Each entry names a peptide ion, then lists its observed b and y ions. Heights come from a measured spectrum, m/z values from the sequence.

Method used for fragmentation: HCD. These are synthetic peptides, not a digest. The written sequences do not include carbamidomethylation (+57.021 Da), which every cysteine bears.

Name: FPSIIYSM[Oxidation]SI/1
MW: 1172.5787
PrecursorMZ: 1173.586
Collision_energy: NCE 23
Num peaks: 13
366.169 5 y3
445.245 12 b4
453.201 11 y4
558.329 100 b5
616.265 49 y5
721.392 99 b6
729.349 48 y6
808.424 41 b7
842.433 16 y7
929.465 13 y8
955.459 66 b8
1026.518 11 y9
1042.491 60 b9

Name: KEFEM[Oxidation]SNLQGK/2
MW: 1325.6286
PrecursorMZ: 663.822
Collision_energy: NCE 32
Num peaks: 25
147.113 22 y1
204.134 100 y2
258.145 23 b2
332.193 38 y3
341.149 3 b5++
397.197 1 y7++
405.213 16 b3
441.687 7 b7++
445.277 16 y4
498.229 12 b8++
534.256 10 b4
535.253 6 y9++
559.320 9 y5
590.769 3 b10++
646.352 23 y6
681.291 7 b5
768.323 4 b6
793.387 26 y7
882.366 23 b7
922.430 23 y8
995.450 26 b8
1069.498 55 y9
1123.509 20 b9
1180.530 10 b10
1198.541 32 y10

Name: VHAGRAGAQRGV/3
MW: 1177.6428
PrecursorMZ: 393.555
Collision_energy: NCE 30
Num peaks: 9
175.108 1 y2
237.135 13 b2
308.172 1 b3
436.246 11 y9++
459.267 2 y4
471.765 100 y10++
540.294 20 y11++
587.326 3 y6
658.363 3 y7

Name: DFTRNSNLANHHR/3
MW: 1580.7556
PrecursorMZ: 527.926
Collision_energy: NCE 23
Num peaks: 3
563.280 100 y4
634.317 50 y5
835.369 50 b7

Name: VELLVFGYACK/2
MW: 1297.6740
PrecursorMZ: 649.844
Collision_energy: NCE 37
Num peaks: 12
147.113 12 y1
229.118 100 b2
307.143 46 y2
342.202 36 b3
378.181 28 y3
455.286 6 b4
541.244 11 y4
598.265 26 y5
745.334 35 y6
844.402 21 y7
957.486 8 y8
1070.570 5 y9

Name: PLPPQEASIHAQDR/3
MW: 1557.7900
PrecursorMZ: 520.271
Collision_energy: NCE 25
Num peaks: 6
211.144 12 b2
313.654 3 y5++
418.204 2 y3
489.242 3 y4
626.300 15 y5
674.834 100 y12++

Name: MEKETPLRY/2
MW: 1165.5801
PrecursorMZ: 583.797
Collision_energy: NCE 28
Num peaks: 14
182.081 20 y1
261.090 21 b2
310.141 4 b5++
338.182 4 y2
389.185 8 b3
453.756 92 y7++
493.260 7 b8++
518.277 16 y8++
548.319 51 y4
619.276 11 b5
649.367 67 y5
778.409 100 y6
906.504 63 y7
1035.547 20 y8

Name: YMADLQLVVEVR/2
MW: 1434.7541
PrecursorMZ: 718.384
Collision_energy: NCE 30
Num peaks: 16
175.119 26 y1
274.187 18 y2
295.111 34 b2
366.148 11 b3
403.230 16 y3
481.175 16 b4
502.298 26 y4
601.367 45 y5
714.451 60 y6
835.402 4 b7
842.509 63 y7
934.470 11 b8
955.594 24 y8
1070.620 33 y9
1141.658 100 y10
1272.698 10 y11

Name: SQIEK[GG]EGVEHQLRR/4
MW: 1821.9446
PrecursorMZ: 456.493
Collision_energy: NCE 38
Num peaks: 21
175.119 27 y1
216.098 50 b2
286.685 2 y4++
329.182 5 b3
331.220 2 y2
332.190 2 y8+++
355.214 29 y5++
419.736 29 y6++
444.304 3 y3
455.916 1 y10+++
458.225 2 b4
469.270 12 y7++
497.781 100 y8++
562.302 69 y9++
572.363 3 y4
683.371 26 y10++
709.422 5 y5
747.892 29 y11++
804.434 1 y12++
838.464 6 y6
994.554 1 y8